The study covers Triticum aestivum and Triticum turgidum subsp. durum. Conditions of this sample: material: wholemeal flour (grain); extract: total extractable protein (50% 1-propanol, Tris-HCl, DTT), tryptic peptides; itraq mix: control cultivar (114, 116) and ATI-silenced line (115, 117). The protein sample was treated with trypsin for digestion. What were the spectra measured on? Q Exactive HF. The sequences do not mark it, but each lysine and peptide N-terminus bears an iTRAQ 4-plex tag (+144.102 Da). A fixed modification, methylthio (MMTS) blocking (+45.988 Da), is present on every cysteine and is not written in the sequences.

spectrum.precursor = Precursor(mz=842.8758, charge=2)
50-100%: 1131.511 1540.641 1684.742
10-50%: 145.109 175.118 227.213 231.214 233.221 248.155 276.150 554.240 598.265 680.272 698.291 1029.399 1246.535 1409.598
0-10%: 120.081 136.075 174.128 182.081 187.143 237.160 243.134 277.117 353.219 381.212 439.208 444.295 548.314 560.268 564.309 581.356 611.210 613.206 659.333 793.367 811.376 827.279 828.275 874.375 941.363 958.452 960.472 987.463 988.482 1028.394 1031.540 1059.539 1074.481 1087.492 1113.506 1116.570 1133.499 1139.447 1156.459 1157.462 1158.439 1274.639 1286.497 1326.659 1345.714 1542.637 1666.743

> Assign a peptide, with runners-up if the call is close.
1) MYDGSLFEYMER: confident

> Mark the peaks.
120.08 F immonium, 136.08 Y immonium, 145.11 cleaved tag, 175.12 y1, 248.16 a1, 276.15 b1, 439.21 b2, 554.24 b3, 598.27 y4, 680.27 b5-H2O, 698.29 b5, 793.37 b6-H2O, 811.38 b6, 874.38 y6, 958.45 b7, 987.46 y7, 1074.48 y8, 1087.49 b8, 1113.51 y9-H2O, 1131.51 y9, 1246.54 y10, 1409.60 y11, 1684.74 prec

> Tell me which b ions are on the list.
b1, b2, b3, b5, b6, b7 and b8.

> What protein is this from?
Caleosin (TRITD_2Bv1G182460, A0A9R1PTS2, Triticum turgidum), residues 280 to 291; number of other genes with the same peptide: 3.

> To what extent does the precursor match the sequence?
Referenced to the computed m/z of 842.8770, the error is -1.4 ppm.